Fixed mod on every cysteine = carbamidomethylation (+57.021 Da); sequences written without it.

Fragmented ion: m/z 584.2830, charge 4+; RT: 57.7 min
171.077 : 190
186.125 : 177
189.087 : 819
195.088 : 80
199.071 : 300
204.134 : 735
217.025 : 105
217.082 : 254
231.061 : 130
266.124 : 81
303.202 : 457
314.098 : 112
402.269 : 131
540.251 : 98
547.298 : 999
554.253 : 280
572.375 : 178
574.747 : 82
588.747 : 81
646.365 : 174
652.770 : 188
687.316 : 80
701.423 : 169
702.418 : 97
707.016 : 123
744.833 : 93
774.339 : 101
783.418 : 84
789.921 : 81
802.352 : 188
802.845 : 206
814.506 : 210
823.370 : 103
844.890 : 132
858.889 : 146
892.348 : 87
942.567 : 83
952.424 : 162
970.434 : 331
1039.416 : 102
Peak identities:
- y2, 204.134
- y3, 303.202
- y4, 402.269
- y6, 572.375
- y7, 701.423
- y8, 814.506
- y9, 942.567
- y14++, 789.921
- b2, 217.082
- y2-H2O, 186.125
- b2-H2O, 199.071
- b3-H2O, 314.098
- a2, 189.087
- internal DD, 231.061
- internal HQ, 266.124
Putative peptide: DTDDATHSHQFHQIEGLVVGK
Estimated confidence: 0.90
Modifications: none
Elemental formula: C100H152N30O35
Calculated monoisotopic mass: 2333.1036 Da
Matched intensity: 48%
Cleavages seen: 9 of 20
Taxon: Streptococcus mutans
Neutral mass: 2333.103 Da

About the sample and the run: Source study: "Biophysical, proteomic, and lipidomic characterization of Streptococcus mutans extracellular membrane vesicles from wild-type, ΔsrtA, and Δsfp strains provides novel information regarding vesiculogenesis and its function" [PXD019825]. Taxon: Streptococcus mutans serotype C. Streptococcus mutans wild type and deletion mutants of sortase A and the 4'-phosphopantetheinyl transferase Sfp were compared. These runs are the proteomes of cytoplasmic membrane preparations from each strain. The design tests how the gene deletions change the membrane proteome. Recorded for this sample: material: cytoplasmic membrane; medium: Terleckyj defined medium; genotype: srtA deletion. The enzyme used for digestion was trypsin. The data come from Q Exactive HF.